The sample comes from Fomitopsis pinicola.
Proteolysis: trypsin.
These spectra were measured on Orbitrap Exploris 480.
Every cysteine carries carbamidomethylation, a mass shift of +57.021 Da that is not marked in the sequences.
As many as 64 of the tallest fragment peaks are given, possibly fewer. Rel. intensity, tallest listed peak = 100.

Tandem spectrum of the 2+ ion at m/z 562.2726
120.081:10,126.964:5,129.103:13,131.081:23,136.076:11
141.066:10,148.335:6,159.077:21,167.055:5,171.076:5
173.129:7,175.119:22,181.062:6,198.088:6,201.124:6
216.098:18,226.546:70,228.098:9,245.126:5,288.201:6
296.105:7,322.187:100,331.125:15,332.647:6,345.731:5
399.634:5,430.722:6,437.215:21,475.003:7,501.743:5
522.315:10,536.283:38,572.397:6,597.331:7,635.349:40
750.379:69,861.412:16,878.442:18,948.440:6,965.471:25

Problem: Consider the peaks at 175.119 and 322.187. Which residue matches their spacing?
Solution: Gap of 147.068 observed, consistent with residue mass 147.068 for phenylalanine (F).

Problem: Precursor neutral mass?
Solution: Applying (m/z − 1.00728) × 2 yields 1122.531 Da.

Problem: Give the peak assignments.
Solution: {"175.12": "y1", "322.19": "y2", "437.22": "y3", "536.28": "y4", "635.35": "y5", "750.38": "y6", "878.44": "y7", "965.47": "y8", "159.08": "b2", "861.41": "y7-NH3", "430.72": "y7-H2O^2", "948.44": "y8-NH3", "141.07": "b2-H2O", "228.10": "b3-H2O", "131.08": "a2", "198.09": "SQ-H2O internal", "216.10": "SQ internal", "331.13": "SQD internal", "120.08": "Imm-F"}

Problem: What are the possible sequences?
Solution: {"GTSQDVVDFR": "99%"}